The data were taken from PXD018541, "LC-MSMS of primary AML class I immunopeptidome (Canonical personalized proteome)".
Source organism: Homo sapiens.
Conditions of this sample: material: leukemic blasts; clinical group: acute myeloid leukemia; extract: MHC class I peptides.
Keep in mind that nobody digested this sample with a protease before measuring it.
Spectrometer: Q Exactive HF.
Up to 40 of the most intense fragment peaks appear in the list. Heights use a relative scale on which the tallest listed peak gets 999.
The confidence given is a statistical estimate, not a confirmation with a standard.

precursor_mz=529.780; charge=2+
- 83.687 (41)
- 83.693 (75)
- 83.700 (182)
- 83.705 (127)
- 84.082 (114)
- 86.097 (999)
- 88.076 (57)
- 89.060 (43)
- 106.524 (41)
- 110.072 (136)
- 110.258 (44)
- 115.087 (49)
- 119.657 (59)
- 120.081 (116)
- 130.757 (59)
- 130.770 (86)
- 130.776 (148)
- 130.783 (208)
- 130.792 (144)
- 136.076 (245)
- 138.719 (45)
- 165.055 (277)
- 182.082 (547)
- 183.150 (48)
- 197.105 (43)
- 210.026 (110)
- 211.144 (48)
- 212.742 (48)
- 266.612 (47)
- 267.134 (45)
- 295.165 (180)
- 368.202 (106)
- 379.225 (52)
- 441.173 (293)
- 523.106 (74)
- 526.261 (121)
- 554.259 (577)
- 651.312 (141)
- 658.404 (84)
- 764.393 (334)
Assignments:
182.08  y1 +Y
295.17  y2 +L
441.17  b4
554.26  b5 +I
651.31  b6 +P
764.39  b7 +I
526.26  a5
183.15  internal-IP-CO
211.14  internal-IP
86.10  L/I immonium
110.07  H immonium
136.08  Y immonium
Candidate peptides: {"STDHIPILY": "99%"}
Mods: none
Elemental formula: C49H75N11O15
Monoisotopic mass: 1057.5444 Da
Bonds covered: 5 of 8
Order not fixed by the main ion series: S1-H4